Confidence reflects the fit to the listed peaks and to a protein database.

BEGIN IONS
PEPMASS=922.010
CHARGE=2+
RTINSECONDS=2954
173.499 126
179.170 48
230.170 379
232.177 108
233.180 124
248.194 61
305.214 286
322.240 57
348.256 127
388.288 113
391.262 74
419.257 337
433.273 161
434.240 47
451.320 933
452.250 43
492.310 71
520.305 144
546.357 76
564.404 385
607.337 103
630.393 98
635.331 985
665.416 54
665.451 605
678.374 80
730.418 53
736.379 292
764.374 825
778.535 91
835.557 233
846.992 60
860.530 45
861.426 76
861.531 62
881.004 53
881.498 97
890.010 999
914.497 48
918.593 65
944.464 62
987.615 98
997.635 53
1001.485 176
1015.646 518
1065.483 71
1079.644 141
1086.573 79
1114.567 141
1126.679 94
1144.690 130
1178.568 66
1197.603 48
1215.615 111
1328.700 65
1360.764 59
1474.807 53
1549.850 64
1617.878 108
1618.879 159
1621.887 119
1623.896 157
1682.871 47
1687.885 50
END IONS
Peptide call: [TMTpro]-NTDEPM[Oxidation]GITLK[TMTpro]
P(correct): 99%
PTMs: a TMTpro tag on the N-terminus, oxidation on M6 and a TMTpro tag on K11
Formula: C67[13C]14H137N15[15N]4O26S
Monoisotopic mass: 1842.0054 Da
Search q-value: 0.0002
Observed mass: 1842.005 Da
Order not fixed by the main ion series: none
Peak labels: [(305.214, "whole tag"), (391.262, "a1"), (419.257, "b1"), (451.320, "y1"), (492.310, "a2"), (520.305, "b2"), (564.404, "y2"), (607.337, "a3"), (635.331, "b3"), (665.451, "y3"), (736.379, "a4"), (764.374, "b4"), (778.535, "y4"), (835.557, "y5"), (861.426, "b5"), (890.010, "precursor-CH4SO^2"), (918.593, "y6-CH4SO"), (944.464, "b6-CH4SO"), (1001.485, "b7-CH4SO"), (1015.646, "y7-CH4SO"), (1065.483, "b7"), (1079.644, "y7"), (1114.567, "b8-CH4SO"), (1144.690, "y8-CH4SO"), (1178.568, "b8"), (1215.615, "b9-CH4SO"), (1328.700, "b10-CH4SO"), (1360.764, "y10-CH4SO")]

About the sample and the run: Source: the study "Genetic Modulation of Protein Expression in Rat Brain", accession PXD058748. The biological source of the sample is Rattus norvegicus. Sample details: material: whole brain. Digestion was done with trypsin. Note that the data were acquired on Orbitrap Fusion with HCD fragmentation.